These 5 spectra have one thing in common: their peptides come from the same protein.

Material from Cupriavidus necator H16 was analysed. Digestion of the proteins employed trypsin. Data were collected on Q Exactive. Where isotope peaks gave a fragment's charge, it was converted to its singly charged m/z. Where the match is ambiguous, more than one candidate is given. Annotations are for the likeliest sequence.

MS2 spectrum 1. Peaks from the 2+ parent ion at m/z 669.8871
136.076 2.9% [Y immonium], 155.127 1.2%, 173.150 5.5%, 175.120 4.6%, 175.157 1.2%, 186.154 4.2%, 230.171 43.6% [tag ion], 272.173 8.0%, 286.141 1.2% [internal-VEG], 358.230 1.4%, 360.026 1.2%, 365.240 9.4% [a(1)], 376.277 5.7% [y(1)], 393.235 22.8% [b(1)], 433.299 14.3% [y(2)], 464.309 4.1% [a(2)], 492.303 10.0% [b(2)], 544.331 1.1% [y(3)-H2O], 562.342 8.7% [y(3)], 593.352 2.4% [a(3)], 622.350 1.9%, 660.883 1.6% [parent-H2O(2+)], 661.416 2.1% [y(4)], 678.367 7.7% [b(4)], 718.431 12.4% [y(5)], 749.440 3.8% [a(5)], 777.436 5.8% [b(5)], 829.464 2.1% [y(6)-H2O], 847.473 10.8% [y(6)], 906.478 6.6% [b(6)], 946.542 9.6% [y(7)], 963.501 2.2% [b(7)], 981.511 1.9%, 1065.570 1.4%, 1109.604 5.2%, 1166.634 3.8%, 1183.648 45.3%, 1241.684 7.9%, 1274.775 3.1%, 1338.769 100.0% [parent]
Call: (+229.16)-YVEGVEGK(+229.16) (confidence 0.99)

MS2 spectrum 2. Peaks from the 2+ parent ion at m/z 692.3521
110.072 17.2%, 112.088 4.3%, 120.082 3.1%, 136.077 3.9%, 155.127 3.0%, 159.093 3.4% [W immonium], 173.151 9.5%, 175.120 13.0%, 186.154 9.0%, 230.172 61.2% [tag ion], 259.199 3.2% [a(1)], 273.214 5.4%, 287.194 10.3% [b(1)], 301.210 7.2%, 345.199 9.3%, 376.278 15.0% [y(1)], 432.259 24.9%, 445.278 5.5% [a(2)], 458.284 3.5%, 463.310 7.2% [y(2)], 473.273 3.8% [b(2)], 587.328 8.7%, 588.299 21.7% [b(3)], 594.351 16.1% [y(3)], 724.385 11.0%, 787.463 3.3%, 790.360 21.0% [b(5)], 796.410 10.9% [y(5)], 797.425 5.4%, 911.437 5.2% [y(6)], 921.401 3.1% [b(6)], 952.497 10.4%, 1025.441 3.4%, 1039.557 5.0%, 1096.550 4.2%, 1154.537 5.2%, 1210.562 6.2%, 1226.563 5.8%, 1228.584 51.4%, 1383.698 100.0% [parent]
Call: (+229.16)-GWDSDMSK(+229.16) (confidence 0.99)

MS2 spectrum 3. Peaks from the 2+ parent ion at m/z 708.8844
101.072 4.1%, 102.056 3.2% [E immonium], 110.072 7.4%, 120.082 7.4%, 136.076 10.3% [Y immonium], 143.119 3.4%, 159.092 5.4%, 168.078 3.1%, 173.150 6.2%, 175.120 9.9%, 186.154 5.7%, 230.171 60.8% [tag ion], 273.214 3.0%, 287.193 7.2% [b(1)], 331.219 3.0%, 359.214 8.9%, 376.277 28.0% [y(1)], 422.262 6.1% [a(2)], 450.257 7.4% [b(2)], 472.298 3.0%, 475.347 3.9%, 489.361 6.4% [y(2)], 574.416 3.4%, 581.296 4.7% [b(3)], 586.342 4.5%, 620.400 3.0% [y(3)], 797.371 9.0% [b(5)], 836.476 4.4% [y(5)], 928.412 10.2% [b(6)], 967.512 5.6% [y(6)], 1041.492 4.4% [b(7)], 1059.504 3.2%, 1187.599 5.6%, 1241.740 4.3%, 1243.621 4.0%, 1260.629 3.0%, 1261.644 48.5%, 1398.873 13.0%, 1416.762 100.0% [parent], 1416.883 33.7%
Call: (+229.16)-GYMESMLK(+229.16) (confidence 0.99)

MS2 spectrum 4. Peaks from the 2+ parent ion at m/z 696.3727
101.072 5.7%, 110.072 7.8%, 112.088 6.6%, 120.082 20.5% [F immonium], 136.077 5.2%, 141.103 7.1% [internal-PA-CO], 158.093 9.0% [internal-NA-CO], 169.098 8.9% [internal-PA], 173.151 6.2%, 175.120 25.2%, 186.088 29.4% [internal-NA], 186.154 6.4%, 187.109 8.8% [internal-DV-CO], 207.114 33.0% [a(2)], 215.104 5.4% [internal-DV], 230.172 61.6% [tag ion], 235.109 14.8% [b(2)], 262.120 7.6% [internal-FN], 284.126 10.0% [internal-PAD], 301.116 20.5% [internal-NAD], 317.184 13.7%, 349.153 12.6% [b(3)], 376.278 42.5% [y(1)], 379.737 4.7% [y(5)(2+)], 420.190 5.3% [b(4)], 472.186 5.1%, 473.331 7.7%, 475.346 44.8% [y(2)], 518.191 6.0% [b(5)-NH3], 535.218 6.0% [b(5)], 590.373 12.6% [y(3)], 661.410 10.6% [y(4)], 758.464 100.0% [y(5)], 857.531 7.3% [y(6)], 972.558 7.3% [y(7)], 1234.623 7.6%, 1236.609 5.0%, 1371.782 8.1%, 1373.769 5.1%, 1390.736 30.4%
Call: SFNADVPADVK(+229.16) (confidence 0.99)

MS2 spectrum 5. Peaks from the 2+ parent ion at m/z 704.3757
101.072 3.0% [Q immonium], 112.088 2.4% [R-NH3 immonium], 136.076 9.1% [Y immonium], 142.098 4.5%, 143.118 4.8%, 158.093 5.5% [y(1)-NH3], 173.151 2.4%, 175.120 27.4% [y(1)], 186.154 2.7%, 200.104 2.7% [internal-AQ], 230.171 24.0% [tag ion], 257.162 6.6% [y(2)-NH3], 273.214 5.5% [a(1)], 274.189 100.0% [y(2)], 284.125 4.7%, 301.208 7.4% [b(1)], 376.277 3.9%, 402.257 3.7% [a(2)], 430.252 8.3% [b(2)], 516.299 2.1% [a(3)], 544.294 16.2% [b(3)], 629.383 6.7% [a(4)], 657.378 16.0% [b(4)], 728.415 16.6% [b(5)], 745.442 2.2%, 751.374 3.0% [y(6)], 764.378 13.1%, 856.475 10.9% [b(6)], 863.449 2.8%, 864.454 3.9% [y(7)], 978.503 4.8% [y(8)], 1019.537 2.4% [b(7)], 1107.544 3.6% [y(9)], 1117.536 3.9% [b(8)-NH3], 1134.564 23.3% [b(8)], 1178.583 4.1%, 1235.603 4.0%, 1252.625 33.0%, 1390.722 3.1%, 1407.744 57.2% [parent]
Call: (+229.16)-AENLAQYDVR (confidence 0.99)

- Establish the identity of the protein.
  ABC-type transporter, periplasmic component (H16_A0935, Q0KD40).

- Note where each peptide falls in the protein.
  GYMESMLK (120-127), AENLAQYDVR (146-155), GWDSDMSK (258-265), SFNADVPADVK (313-323), YVEGVEGK (371-378).

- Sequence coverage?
  45 of 381 amino acid residues (12%).